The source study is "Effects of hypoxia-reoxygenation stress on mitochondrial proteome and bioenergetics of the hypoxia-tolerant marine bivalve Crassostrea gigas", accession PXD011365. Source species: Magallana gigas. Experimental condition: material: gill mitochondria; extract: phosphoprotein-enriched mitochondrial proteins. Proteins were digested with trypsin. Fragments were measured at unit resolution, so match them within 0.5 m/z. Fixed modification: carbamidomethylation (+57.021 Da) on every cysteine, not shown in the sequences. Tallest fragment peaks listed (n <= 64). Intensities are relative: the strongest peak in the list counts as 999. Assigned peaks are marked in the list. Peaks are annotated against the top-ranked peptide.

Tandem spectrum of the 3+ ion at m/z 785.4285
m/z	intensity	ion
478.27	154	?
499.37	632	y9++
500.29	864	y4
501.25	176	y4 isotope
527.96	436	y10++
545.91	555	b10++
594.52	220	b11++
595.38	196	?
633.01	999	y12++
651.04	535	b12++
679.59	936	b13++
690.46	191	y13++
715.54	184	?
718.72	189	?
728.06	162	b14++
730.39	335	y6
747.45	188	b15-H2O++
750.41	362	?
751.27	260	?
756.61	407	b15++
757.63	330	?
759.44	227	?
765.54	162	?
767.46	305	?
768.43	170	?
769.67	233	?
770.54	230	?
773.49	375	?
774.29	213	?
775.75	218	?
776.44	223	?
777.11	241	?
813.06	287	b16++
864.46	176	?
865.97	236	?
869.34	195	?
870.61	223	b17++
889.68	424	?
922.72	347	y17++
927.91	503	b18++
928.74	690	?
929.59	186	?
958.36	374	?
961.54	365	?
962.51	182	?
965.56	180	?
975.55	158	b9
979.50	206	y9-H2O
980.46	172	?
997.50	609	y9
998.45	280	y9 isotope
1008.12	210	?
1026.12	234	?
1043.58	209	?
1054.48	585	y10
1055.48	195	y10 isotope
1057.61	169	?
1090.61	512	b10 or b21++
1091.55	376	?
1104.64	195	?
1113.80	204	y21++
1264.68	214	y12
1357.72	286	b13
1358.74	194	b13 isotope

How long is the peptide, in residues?
It contains 22 residues.

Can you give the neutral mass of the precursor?
From (m/z − 1.00728) × 3 we get 2353.264 Da.

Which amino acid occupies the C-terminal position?
Arginine, i.e. R.

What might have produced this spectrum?
KLGLVDHLVDPLGPGIDDPEVR - high

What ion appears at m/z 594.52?
That's b11++ at m/z 594.52, in other words the first 11 residues (KLGLVDHLVDP), charge 2+.

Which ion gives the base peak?
Identity of m/z 633.01: y12++ - the last 12 residues (PLGPGIDDPEVR), charge 2+.